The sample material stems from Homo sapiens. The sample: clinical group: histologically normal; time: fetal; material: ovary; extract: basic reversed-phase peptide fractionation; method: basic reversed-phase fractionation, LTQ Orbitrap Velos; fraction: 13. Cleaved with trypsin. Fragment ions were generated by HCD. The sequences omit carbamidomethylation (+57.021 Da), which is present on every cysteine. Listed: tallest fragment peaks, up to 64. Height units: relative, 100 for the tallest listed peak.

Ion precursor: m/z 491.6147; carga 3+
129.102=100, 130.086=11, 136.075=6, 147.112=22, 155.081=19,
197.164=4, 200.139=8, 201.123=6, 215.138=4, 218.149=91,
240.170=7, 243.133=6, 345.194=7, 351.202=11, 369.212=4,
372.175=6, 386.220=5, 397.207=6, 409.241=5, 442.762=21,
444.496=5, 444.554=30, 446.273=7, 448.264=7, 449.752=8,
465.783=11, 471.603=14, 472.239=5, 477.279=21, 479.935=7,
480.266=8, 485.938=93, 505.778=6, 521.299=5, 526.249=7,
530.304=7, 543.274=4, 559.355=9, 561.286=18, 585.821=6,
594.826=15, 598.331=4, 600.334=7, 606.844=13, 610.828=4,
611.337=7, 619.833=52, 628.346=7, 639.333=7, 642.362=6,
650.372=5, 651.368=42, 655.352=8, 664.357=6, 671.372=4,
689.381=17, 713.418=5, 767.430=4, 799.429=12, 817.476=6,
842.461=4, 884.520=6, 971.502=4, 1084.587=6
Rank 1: [+43.0058]-KLEEIKKDLDAK
Match confidence: 99%
PTMs: carbamylation on the N-terminus
Precursor error: -1.6 ppm
Share of listed intensity explained: 69%
Precursor neutral mass: 1471.822 Da
What each peak is: y1-H2O (129.102); y1-NH3 (130.086); y1 (147.112); y2-H2O (200.139); y2-NH3 (201.123); LE-CO internal (215.138); y2 (218.149); LE internal (243.133); y6++ (345.194); LEE internal (372.175); b3-NH3 (397.207); y7++ (409.241); b7-NH3++ (448.264); y8++ (465.783); KDLD internal (472.239); prec-NH3+++ (485.938); b8-NH3++ (505.778); y9-H2O++ (521.299); b4-NH3 (526.249); y9++ (530.304); b4 (543.274); y5 (561.286); y10-H2O++ (585.821); y10++ (594.826); b10-NH3++ (619.833); b10++ (628.346); b5-NH3 (639.333); y11-H2O++ (642.362); y11++ (651.368); b11-NH3++ (655.352); y6-H2O (671.372); y6 (689.381); b6-NH3 (767.430); y7 (817.476)